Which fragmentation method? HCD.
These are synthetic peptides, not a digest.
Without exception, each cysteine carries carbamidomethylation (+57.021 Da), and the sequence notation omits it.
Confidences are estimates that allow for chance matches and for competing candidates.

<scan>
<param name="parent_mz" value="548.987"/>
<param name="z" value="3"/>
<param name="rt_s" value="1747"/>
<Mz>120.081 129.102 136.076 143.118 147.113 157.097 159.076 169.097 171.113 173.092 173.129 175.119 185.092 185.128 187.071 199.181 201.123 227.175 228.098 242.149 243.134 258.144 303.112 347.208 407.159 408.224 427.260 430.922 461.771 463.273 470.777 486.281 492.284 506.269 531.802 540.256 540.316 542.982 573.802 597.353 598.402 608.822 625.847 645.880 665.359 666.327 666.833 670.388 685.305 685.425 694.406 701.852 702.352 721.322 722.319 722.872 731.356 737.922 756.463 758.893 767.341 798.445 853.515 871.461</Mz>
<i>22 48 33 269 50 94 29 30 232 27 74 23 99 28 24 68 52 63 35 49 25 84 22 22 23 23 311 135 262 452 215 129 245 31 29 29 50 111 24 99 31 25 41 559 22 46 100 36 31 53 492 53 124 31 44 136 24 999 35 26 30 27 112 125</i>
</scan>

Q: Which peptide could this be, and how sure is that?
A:
  AVSPPPSPRASPVAALK (prob. 98%)

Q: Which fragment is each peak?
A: {"737.92": "y_15^2", "645.88": "y_13^2", "694.41": "y_14^2", "463.27": "y_14^3", "143.12": "a_2", "492.28": "y_15^3", "171.11": "b_2", "542.98": "precursor-H2O^3", "185.09": "int SP", "597.35": "y_12^2", "157.10": "int SP-CO", "258.14": "b_3", "685.43": "y_7", "147.11": "y_1", "540.32": "y_11-NH3^2", "242.15": "int VAA", "129.10": "y_1-H2O", "756.46": "y_8", "159.08": "int AS", "185.13": "int AL"}